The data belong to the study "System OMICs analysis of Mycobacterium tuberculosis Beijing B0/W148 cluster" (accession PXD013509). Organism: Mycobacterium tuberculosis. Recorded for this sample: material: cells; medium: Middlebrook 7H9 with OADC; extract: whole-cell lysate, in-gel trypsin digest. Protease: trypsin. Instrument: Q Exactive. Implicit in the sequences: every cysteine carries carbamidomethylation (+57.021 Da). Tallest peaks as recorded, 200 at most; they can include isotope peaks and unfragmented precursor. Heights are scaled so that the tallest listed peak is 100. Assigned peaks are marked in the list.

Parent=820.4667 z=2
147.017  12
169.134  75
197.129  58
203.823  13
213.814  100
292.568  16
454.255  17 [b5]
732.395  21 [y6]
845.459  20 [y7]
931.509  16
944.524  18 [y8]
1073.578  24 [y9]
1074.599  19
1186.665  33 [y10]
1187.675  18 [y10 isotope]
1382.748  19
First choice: SGLPVIEVLDTELVR
How sure: 90%
Molecular formula: C73H126N18O24
Monoisotopic mass: 1638.9192 Da
Mass error: -0.2 ppm
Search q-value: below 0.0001
Neutral mass: 1638.919 Da
Residues whose order the peaks leave open: S1-V5, D10-R15